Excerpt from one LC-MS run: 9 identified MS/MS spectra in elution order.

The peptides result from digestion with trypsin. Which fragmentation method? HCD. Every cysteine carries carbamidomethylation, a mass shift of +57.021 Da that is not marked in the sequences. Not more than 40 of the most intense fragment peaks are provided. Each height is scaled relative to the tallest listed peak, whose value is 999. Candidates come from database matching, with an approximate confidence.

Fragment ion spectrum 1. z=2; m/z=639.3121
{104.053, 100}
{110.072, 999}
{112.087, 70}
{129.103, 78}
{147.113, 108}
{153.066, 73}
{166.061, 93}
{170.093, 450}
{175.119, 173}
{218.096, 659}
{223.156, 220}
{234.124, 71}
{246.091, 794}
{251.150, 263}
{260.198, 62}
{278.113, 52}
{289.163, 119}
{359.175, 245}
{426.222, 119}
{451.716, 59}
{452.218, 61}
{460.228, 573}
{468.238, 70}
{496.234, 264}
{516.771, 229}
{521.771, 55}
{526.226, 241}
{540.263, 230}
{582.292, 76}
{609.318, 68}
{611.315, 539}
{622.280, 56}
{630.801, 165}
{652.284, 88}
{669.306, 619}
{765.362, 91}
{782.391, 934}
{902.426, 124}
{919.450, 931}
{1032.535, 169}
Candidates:
1. NMIHIENHNR (confidence 0.99)
Modified residues: none; Bond coverage: 9 of 9
Explained peaks:
175.119 y1
289.163 y2
426.222 y3
540.263 y4
669.306 y5
782.391 y6
919.450 y7
460.228 y7^2
1032.535 y8
516.771 y8^2
582.292 y9^2
246.091 b2
359.175 b3
496.234 b4
609.318 b5
652.284 y5-17
765.362 y6-17
902.426 y7-17
451.716 y7-17^2
218.096 a2
468.238 a4
630.801 p-17^2
223.156 int IH-28
251.150 int IH
104.053 immonium M
110.072 immonium H
112.087 immonium R-17
452.218 y7-17^2 M+1

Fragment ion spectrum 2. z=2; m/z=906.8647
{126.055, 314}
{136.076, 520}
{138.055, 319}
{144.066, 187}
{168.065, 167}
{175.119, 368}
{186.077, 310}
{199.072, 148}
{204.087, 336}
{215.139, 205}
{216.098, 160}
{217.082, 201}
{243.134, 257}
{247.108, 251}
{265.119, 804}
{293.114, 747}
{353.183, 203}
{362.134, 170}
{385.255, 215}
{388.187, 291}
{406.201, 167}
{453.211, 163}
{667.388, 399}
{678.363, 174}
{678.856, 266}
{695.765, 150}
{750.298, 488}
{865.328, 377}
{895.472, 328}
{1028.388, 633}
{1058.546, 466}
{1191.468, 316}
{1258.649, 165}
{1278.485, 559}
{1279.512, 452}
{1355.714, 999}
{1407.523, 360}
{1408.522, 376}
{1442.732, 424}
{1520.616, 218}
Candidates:
1. EYLESYYDCHYDR (confidence 0.99)
Modified residues: only the fixed ones; Bond coverage: 9 of 12
Explained peaks:
175.119 y1
453.211 y3
750.298 y5
865.328 y6
1028.388 y7
1191.468 y8
1278.485 y9
1407.523 y10
1520.616 y11
293.114 b2
406.201 b3
695.765 y10-17^2
388.187 b3-18
265.119 a2
199.072 int ES-18
215.139 int LE-28
217.082 int ES
243.134 int LE
136.076 immonium Y
1408.522 y10 M+1

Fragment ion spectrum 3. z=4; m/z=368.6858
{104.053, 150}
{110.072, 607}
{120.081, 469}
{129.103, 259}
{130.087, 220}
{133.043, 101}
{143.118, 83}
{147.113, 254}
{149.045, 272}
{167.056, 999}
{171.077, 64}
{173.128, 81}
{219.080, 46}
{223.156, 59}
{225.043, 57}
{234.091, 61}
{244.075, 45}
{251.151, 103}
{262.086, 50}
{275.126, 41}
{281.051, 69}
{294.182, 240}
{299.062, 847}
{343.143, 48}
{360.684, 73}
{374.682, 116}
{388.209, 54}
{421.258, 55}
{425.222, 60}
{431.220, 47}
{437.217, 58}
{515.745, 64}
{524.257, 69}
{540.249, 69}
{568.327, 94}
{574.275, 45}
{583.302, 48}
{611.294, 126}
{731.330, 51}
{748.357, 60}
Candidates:
1. CTVLHHIADMFK (confidence 0.99)
Modified residues: only the fixed ones; Bond coverage: 8 of 11
Explained peaks:
147.113 y1
294.182 y2
425.222 y3
540.249 y4
262.086 b2
611.294 b5
748.357 b6
374.682 b6^2
431.220 b7^2
524.257 b9^2
129.103 y1-18
130.087 y1-17
244.075 b2-18
343.143 b3-18
133.043 a1
234.091 a2
583.302 a5
223.156 int LH-28
251.151 int LH
275.126 int HH
388.209 int LHH
437.217 int HIAD
104.053 immonium M
110.072 immonium H
120.081 immonium F

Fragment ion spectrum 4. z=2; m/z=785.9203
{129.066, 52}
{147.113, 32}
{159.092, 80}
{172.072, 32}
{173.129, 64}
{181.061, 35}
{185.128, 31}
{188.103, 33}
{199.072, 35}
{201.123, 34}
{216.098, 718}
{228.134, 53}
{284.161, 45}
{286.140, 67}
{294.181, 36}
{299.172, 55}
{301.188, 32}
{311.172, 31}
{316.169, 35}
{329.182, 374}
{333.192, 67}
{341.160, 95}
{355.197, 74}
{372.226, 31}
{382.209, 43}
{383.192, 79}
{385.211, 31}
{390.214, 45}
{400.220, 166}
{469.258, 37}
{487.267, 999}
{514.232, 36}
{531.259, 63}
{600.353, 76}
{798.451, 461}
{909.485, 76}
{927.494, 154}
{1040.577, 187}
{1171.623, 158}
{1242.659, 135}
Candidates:
1. TNLAMLEPTLPGWK (confidence 0.99)
Modified residues: none; Bond coverage: 11 of 13
Explained peaks:
147.113 y1
333.192 y2
390.214 y3
487.267 y4
600.353 y5
798.451 y7
927.494 y8
1040.577 y9
1171.623 y10
1242.659 y11
216.098 b2
329.182 b3
400.220 b4
531.259 b5
316.169 y2-17
469.258 y4-18
909.485 y8-18
199.072 b2-17
311.172 b3-18
382.209 b4-18
383.192 b4-17
514.232 b5-17
188.103 a2
301.188 a3
372.226 a4
185.128 int LA
228.134 int NL
299.172 int NLA
341.160 int PGW
159.092 immonium W

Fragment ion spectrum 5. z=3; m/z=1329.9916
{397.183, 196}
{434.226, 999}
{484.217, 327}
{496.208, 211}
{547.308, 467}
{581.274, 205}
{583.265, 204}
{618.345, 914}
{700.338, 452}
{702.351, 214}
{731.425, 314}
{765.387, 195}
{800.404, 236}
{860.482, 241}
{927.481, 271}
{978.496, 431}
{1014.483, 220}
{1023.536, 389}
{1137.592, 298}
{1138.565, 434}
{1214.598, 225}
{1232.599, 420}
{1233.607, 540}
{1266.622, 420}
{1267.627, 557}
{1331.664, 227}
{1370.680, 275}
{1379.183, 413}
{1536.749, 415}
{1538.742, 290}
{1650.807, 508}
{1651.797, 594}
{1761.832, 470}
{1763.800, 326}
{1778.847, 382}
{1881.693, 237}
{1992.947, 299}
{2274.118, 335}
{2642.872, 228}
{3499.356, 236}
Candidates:
1. WAASGQVVQSFAPANNSPIANVQNGNVQDYEIAISEAK (confidence 0.90)
Modified residues: none; Bond coverage: 15 of 37
Explained peaks:
434.226 y4
547.308 y5
618.345 y6
731.425 y7
860.482 y8
1023.536 y9
1138.565 y10
1266.622 y11
1536.749 y14
1650.807 y15
1778.847 y16
700.338 b7
927.481 b9
1014.483 b10
1232.599 b12
1761.832 y16-17
583.265 b6-18
1214.598 b12-18
397.183 int PANN
484.217 int PANNS
1233.607 b12 M+1
1267.627 y11 M+1
1651.797 y15 M+1

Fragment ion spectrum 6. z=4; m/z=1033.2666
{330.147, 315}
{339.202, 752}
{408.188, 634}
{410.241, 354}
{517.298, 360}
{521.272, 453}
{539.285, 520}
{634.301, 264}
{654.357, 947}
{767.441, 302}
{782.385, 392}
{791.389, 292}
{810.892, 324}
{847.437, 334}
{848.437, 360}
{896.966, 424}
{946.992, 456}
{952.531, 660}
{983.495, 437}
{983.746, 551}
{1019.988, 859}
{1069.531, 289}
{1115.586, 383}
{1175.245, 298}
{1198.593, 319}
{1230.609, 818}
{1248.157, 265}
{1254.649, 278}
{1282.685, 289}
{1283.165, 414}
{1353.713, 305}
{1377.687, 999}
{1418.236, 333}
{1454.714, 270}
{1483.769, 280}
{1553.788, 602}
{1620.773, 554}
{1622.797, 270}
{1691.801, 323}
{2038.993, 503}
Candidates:
1. EAPQLAEGNVIEQTHYIVVPSYAGWFDYNAIHQIEK (confidence 0.90)
Modified residues: none; Bond coverage: 13 of 35
Explained peaks:
517.298 y4
654.357 y5
767.441 y6
952.531 y8
1115.586 y9
1230.609 y10
1377.687 y11
782.385 y12^2
1620.773 y13
810.892 y13^2
1691.801 y14
2038.993 y17
1019.988 y17^2
1069.531 y18^2
539.285 b5
408.188 b4-18
521.272 b5-18
339.202 int PQL
410.241 int APQL

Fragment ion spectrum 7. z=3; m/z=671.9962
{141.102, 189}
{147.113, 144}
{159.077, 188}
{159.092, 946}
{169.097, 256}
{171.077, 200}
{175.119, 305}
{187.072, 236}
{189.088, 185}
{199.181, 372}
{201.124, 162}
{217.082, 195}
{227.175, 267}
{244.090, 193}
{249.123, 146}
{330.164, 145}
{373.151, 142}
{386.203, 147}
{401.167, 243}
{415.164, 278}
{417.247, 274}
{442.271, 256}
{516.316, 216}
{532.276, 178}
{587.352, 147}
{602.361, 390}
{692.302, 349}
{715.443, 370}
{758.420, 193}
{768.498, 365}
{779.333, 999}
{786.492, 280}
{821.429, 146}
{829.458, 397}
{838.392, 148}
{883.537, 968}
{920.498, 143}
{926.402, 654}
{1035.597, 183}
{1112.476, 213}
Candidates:
1. GEGLDPAMDWLANQLQQK (confidence 0.90)
Modified residues: none; Bond coverage: 6 of 17
Explained peaks:
147.113 y1
516.316 y4
758.420 y6
829.458 y7
187.072 b2
244.090 b3
386.203 y3-17
159.077 a2
415.164 int DPAM
159.092 immonium W

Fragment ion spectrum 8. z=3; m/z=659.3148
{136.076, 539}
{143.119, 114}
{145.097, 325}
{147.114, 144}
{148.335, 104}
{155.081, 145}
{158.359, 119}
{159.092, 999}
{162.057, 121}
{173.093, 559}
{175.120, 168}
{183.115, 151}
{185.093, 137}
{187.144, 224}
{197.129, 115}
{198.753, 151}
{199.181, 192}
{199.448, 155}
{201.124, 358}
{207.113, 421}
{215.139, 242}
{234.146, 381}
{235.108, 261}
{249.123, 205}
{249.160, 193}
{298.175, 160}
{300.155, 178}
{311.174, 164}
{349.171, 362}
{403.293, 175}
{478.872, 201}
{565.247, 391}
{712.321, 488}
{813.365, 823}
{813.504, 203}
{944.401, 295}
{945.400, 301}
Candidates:
1. TALTTIMNWMTFTDDSK (confidence 0.90)
Modified residues: none; Bond coverage: 8 of 16
Explained peaks:
147.114 y1
234.146 y2
349.171 y3
565.247 y5
712.321 y6
813.365 y7
944.401 y8
173.093 b2
155.081 b2-18
145.097 a2
187.144 int LT-28
197.129 int LT-18
215.139 int LT
249.123 int TF
159.092 immonium W
945.400 y8 M+1

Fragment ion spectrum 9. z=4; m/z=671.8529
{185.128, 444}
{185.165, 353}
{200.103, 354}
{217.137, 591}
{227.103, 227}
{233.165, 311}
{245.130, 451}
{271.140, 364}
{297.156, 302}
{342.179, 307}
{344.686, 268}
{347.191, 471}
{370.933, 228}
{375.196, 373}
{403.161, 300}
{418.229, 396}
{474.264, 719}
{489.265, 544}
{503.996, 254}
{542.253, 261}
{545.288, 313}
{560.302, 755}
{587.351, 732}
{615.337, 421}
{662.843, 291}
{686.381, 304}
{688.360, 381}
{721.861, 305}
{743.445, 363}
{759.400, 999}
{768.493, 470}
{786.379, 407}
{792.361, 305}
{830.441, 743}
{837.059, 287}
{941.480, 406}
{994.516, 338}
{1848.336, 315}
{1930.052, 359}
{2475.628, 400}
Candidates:
1. LMAWLAPFQNEAVLAAQAAQAAAAEK (confidence 0.90)
Modified residues: none; Bond coverage: 10 of 25
Explained peaks:
347.191 y3
418.229 y4
489.265 y5
560.302 y6
688.360 y7
344.686 y7^2
759.400 y8
830.441 y9
245.130 b2
615.337 b5
686.381 b6
941.480 y10-17
217.137 a2
185.128 int LA
200.103 int AQ
271.140 int AAQ
342.179 int AAQA